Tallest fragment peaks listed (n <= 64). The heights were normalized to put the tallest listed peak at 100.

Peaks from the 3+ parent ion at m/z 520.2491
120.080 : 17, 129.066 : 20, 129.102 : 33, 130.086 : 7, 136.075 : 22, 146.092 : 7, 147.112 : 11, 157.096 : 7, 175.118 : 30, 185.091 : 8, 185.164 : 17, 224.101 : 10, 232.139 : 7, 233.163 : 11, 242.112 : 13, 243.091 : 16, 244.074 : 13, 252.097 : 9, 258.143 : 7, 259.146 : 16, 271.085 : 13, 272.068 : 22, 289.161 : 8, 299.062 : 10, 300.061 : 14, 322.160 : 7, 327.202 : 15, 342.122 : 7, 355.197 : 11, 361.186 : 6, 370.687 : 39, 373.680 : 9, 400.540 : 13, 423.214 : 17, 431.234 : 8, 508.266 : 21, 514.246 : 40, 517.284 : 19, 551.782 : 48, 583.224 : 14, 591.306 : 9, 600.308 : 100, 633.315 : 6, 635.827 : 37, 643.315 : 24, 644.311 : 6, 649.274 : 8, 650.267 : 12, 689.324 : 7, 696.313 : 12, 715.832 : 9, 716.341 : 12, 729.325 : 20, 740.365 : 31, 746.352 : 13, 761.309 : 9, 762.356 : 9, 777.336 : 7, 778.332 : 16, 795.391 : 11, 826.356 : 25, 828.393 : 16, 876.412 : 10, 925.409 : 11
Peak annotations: VG-CO internal (129.102) | VG internal (157.096) | y1 (175.118) | PS internal (185.091) | PSG-H2O internal (224.101) | PSG internal (242.112) | SGI internal (258.143) | y4++ (259.146) | b2-H2O (271.085) | b2-NH3 (272.068) | GIVG internal (327.202) | b3-H2O (342.122) | PSGI internal (355.197) | y7++ (373.680) | y12+++ (400.540) | y8++ (423.214) | y10++ (508.266) | precursor-H2O+++ (514.246) | y4 (517.284) | y11++ (551.782) | b6-H2O (583.224) | y12-H2O++ (591.306) | y12++ (600.308) | y13++ (635.827) | y6 (689.324) | b7-H2O (696.313) | y7-NH3 (729.325) | y7 (746.352) | y8-NH3 (828.393)
Suggested sequence: QC[Carbamidomethyl]APSGIVGGDEGRR [99%]
Modifications: carbamidomethylation on C2
Elemental formula: C61H103N23O23S
Calculated monoisotopic mass: 1557.7318 Da
Error: -4.0 ppm
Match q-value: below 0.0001
Organism: Mytilus edulis
Measured neutral mass: 1557.725 Da
Residues whose order the peaks leave open: Q1-C2, G6-I7, G10-D11, E12-R14

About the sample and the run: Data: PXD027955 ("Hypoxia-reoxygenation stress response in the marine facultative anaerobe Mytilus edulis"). Source species: Mytilus edulis. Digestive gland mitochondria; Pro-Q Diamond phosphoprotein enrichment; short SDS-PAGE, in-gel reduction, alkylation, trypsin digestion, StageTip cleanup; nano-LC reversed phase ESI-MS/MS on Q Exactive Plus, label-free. The sample: material: digestive gland mitochondria; extract: phosphoprotein enrichment; treatment: hypoxia-reoxygenation (10 min anoxia, 15 min reoxygenation). Proteins were subjected to digestion with trypsin.